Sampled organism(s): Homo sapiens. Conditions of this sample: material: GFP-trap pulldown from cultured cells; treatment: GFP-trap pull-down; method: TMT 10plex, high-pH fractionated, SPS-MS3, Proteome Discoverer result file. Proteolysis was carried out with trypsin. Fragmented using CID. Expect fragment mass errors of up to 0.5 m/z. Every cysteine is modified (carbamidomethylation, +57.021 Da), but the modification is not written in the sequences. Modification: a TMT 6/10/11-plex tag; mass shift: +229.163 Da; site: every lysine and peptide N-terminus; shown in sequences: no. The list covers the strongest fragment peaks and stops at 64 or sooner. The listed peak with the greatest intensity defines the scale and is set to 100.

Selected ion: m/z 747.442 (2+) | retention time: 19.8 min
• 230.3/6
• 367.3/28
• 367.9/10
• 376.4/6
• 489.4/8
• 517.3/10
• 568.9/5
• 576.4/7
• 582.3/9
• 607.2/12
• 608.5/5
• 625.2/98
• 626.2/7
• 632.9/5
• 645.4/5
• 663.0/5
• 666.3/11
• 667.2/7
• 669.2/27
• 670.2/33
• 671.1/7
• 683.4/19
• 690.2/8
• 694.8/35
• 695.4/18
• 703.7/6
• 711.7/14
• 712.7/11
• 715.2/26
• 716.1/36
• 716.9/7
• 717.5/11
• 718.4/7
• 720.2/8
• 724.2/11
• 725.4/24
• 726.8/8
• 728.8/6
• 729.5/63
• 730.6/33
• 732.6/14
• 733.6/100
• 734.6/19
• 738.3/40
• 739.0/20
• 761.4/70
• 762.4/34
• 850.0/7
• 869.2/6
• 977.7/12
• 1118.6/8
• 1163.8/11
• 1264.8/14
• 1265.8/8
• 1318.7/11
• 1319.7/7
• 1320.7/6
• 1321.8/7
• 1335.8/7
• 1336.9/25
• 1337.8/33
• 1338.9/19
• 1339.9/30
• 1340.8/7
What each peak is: 376.4 is y1 +K, 733.6 is y2 +K, 977.7 is y4 +ED, 1163.8 is y6 +GE, 582.3 is y6²⁺, 517.3 is b3 +TGE, 761.4 is b5 +ED, 1118.6 is b6 +K, 738.3 is parent-H2O²⁺, 734.6 is y2+i, 762.4 is b5+i
Ranking:
1. TGEEDKK | 80%